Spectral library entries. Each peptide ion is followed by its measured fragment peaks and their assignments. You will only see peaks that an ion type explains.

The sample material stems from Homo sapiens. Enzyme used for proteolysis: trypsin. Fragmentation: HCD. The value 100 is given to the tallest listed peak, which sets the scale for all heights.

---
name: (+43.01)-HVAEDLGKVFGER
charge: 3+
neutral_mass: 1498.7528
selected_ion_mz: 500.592
peaks:
  - Mz: 110.072
    i: 72
    ion: "H immonium"
  - Mz: 112.087
    i: 6
    ion: "R-17 immonium"
  - Mz: 120.081
    i: 45
    ion: "F immonium"
  - Mz: 143.118
    i: 9
    ion: "VA-28 internal"
  - Mz: 153.077
    i: 38
    ion: "a1"
  - Mz: 158.093
    i: 6
    ion: "y1-17"
  - Mz: 171.113
    i: 10
    ion: "VA internal"
  - Mz: 173.092
    i: 8
    ion: "AE-28 internal"
  - Mz: 175.119
    i: 51
    ion: "y1"
  - Mz: 181.072
    i: 40
    ion: "b1"
  - Mz: 186.124
    i: 37
    ion: "GK internal"
  - Mz: 201.087
    i: 10
    ion: "AE internal"
  - Mz: 245.077
    i: 6
    ion: "ED internal"
  - Mz: 280.140
    i: 12
    ion: "b2"
  - Mz: 316.113
    i: 19
    ion: "AED internal"
  - Mz: 344.155
    i: 8
    ion: "y3-17"
  - Mz: 361.183
    i: 30
    ion: "y3"
  - Mz: 396.720
    i: 5
    ion: "y7^2"
  - Mz: 398.276
    i: 6
    ion: "LGKV internal"
  - Mz: 453.263
    i: 10
    ion: "y8^2"
  - Mz: 491.221
    i: 9
    ion: "y4-17"
  - Mz: 508.251
    i: 100
    ion: "y4"
  - Mz: 510.777
    i: 6
    ion: "y9^2"
  - Mz: 566.290
    i: 6
    ion: "y10-18^2"
  - Mz: 595.245
    i: 11
    ion: "b5"
  - Mz: 607.320
    i: 82
    ion: "y5"
  - Mz: 610.816
    i: 14
    ion: "y11^2"
  - Mz: 660.349
    i: 7
    ion: "y12^2"
  - Mz: 735.415
    i: 12
    ion: "y6"
  - Mz: 792.435
    i: 42
    ion: "y7"
  - Mz: 905.520
    i: 10
    ion: "y8"
  - Mz: 1020.547
    i: 8
    ion: "y9"
Probability correct: 0.99

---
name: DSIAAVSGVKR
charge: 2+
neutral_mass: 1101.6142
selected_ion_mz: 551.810
peaks:
  - Mz: 143.081
    i: 3
    ion: "AA internal"
  - Mz: 157.132
    i: 3
    ion: "IA-28 internal"
  - Mz: 173.127
    i: 6
    ion: "SI-28 internal"
  - Mz: 175.070
    i: 7
    ion: "a2"
  - Mz: 175.118
    i: 31
    ion: "y1"
  - Mz: 185.054
    i: 4
    ion: "b2-18"
  - Mz: 185.127
    i: 6
    ion: "IA internal"
  - Mz: 201.122
    i: 6
    ion: "SI internal"
  - Mz: 203.065
    i: 14
    ion: "b2"
  - Mz: 242.148
    i: 2
    ion: "AAV internal"
  - Mz: 254.148
    i: 3
    ion: "SIA-18 internal"
  - Mz: 256.163
    i: 4
    ion: "IAA internal"
  - Mz: 272.158
    i: 2
    ion: "SIA internal"
  - Mz: 273.670
    i: 3
    ion: "y5^2"
  - Mz: 286.186
    i: 3
    ion: "y2-17"
  - Mz: 288.154
    i: 5
    ion: "a3"
  - Mz: 298.138
    i: 53
    ion: "b3-18"
  - Mz: 303.211
    i: 4
    ion: "y2"
  - Mz: 316.147
    i: 26
    ion: "b3"
  - Mz: 323.204
    i: 5
    ion: "y6^2"
  - Mz: 358.721
    i: 9
    ion: "y7^2"
  - Mz: 369.173
    i: 8
    ion: "b4-18"
  - Mz: 387.184
    i: 16
    ion: "b4"
  - Mz: 394.240
    i: 18
    ion: "y8^2"
  - Mz: 402.281
    i: 1
    ion: "y3"
  - Mz: 430.230
    i: 6
    ion: "a5"
  - Mz: 440.210
    i: 12
    ion: "b5-18"
  - Mz: 442.272
    i: 3
    ion: "y4-17"
  - Mz: 450.783
    i: 8
    ion: "y9^2"
  - Mz: 458.222
    i: 10
    ion: "b5"
  - Mz: 459.300
    i: 25
    ion: "y4"
  - Mz: 529.306
    i: 4
    ion: "y5-17"
  - Mz: 546.332
    i: 82
    ion: "y5"
  - Mz: 628.376
    i: 3
    ion: "y6-17"
  - Mz: 645.400
    i: 64
    ion: "y6"
  - Mz: 716.436
    i: 84
    ion: "y7"
  - Mz: 787.473
    i: 100
    ion: "y8"
  - Mz: 900.559
    i: 6
    ion: "y9"
Probability correct: 0.99